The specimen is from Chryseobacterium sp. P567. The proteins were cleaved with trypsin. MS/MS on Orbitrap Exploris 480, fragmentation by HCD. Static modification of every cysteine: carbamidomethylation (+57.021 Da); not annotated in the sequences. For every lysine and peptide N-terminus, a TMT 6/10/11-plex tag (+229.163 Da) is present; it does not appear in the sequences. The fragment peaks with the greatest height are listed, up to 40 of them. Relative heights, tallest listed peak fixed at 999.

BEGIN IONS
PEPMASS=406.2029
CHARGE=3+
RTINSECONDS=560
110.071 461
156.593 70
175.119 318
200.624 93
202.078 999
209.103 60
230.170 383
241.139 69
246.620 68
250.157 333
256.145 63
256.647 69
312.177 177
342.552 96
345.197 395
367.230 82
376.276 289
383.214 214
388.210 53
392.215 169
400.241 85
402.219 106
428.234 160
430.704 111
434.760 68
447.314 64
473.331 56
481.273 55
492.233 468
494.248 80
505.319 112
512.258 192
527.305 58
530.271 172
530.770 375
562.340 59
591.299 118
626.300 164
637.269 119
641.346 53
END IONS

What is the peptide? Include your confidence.
  DM[Oxidation]VNEAHR (99%)

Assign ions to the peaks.
175.12 is y1, 312.18 is y2, 156.59 is y2^2+, 383.21 is y3, 512.26 is y4, 626.30 is y5, 345.20 is b1, 492.23 is b2, 591.30 is b3, 494.25 is y4-H2O, 428.23 is b2-CH4SO, 527.31 is b3-CH4SO, 641.35 is b4-CH4SO, 110.07 is immonium H, 230.17 is cleaved tag

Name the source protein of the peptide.
1,4-alpha-glucan branching protein (EU348_04245, A0A411DJ89, Chryseobacterium indologenes), residues 112 to 119; the same sequence is also encoded elsewhere (other genes: 1).

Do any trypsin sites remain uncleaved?
None.

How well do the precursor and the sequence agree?
0.0 ppm, based on a calculated m/z of 406.2029.

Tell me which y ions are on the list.
y1, y2, y3, y4 and y5.